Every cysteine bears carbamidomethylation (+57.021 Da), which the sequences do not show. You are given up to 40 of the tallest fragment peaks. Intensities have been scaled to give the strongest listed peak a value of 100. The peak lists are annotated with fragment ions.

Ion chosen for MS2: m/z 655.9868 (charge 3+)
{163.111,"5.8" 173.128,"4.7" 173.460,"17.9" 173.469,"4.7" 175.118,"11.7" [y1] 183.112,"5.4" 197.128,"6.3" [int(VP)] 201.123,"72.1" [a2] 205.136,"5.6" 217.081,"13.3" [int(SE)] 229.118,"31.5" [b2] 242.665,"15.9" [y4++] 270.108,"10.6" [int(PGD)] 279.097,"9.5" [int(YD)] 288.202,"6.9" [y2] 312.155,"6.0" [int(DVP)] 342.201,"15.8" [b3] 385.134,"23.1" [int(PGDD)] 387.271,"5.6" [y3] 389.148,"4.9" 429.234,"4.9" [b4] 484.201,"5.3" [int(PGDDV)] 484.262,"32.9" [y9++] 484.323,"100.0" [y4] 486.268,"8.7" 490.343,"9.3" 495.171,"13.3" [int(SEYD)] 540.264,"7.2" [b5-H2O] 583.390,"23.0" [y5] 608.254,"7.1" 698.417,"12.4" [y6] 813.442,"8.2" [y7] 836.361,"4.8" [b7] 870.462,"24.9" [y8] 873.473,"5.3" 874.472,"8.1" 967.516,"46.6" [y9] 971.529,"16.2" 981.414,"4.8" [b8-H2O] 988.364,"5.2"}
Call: DLLSEYDYPGDDVPVIR
Est. probability: 0.99
Runners-up: -
Mods: none | Precursor mass error: +0.9 ppm | Explained intensity: 83% | Bond coverage: 13 of 16 | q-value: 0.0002 | Residues the ladder does not order: D1-L2, E5-D7

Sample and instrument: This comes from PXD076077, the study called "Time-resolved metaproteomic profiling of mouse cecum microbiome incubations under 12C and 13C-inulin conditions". Proteins were digested with trypsin. Recorded with HCD fragmentation (instrument: Orbitrap Fusion).